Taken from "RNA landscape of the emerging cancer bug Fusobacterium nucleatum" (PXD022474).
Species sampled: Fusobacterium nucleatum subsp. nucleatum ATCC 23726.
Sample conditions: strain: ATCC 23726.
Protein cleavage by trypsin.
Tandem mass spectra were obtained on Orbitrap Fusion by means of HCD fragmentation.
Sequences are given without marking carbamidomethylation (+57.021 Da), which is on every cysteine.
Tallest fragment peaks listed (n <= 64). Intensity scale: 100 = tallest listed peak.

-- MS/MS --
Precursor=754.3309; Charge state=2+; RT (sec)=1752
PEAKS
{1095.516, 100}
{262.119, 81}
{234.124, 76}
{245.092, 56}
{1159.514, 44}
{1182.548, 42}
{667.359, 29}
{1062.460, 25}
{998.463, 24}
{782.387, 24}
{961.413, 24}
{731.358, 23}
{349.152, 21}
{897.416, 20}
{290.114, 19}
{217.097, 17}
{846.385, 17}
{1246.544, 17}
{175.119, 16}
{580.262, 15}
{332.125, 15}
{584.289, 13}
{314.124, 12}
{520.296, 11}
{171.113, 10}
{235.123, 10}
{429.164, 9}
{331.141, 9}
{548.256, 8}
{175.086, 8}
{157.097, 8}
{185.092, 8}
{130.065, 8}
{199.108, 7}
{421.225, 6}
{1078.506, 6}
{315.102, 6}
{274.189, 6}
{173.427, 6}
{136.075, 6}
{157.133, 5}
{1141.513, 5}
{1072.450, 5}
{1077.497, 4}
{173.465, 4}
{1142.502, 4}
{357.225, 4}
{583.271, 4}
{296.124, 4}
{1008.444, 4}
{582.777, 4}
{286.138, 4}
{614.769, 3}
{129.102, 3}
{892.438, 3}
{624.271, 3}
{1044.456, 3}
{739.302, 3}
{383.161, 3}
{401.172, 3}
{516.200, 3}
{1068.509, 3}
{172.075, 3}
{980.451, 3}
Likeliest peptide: NFSPTDDFYM[Oxidation]VR
Confidence in the match: 0.99
Next best: none found
Modified residues: oxidation on M10
Molecular formula: C67H94N16O22S
Monoisotopic mass: 1506.6449 Da
Precursor mass error: +1.5 ppm
Intensity explained: 81%
Cleavages seen: 10 of 11
Species: Fusobacterium nucleatum
Residues whose order the peaks leave open: N1-F2
Peaks accounted for: imm(Y) (136.075), int(SP-28) (157.097), int(PT-28) (171.113), y1 (175.119), int(SP) (185.092), int(PT) (199.108), a2 (234.124), b2-17 (245.092), b2 (262.119), y2 (274.189), b3-18 (331.141), b3-17 (332.125), b3 (349.152), y3-64 (357.225), int(SPTD) (401.172), y3 (421.225), int(PTDD) (429.164), y9^2 (580.262), y4 (584.289), y10-18^2 (614.769), y5-64 (667.359), y5 (731.358), int(PTDDFY) (739.302), y6-64 (782.387), y6 (846.385), y7-64 (897.416), y7 (961.413), y8-64 (998.463), y8-18 (1044.456), y8 (1062.460), y9-64 (1095.516), y9-18 (1141.513), y9 (1159.514), y10-64 (1182.548), y10 (1246.544)